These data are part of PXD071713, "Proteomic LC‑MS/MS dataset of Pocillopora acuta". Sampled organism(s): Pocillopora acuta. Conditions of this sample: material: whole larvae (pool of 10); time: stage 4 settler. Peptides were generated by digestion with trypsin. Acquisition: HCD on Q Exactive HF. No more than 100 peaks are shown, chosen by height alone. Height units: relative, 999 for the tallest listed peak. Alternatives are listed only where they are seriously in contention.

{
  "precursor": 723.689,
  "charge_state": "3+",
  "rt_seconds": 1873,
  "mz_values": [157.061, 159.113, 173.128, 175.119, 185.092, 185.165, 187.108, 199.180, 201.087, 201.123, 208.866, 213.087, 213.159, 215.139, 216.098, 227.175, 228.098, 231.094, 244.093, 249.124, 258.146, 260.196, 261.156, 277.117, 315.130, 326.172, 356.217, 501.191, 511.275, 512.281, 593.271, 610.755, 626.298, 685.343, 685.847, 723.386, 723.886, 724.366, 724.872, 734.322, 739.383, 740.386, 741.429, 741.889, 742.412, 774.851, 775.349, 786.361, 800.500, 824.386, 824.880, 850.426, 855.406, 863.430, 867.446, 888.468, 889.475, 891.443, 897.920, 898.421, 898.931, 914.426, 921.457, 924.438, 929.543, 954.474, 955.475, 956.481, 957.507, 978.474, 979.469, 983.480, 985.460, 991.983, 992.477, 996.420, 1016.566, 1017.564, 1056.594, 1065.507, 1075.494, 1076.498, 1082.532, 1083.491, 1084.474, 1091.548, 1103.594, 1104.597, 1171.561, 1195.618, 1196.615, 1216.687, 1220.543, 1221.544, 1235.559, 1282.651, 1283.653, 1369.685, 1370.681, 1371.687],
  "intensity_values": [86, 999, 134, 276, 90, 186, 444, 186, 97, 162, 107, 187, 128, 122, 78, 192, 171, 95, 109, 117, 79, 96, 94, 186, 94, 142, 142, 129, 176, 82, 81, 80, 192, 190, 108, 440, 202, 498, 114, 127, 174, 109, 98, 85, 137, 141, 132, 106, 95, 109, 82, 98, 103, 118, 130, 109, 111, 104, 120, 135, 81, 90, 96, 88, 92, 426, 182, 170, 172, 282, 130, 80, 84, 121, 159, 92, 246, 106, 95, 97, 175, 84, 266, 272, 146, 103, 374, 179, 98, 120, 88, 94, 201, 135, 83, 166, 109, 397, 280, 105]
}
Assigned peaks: a2 159.113, y1 175.119, b2 187.108, b3 258.146, ANE internal 315.130, y4 511.275, y4+i 512.281, y5 626.298, y12^2 685.343, y12^2+i 685.847, y6 739.383, y6+i 740.386, y13^2 741.889, y7-17 850.426, y15^2 863.430, y7 867.446, y8 954.474, y8+i 955.475, y8+2i 956.481, y18-17^2 983.480, y18^2 991.983, y18^2+i 992.477, y9-17 1065.507, y9 1082.532, y10 1195.618, y10+i 1196.615, y11 1282.651, y11+i 1283.653, y12 1369.685, y12+i 1370.681, y12+2i 1371.687
Best hit: SVADANEISSLQSQLDQAHR
How sure: high, 99%
Alternatives: none close
Modifications: none; Formula: C88H145N29O35; Intensity explained: 39%; Bond coverage: 14 of 19; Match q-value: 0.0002; Order not fixed by the main ion series: S1-V2, D4-A5, N6-E7, Q17-H19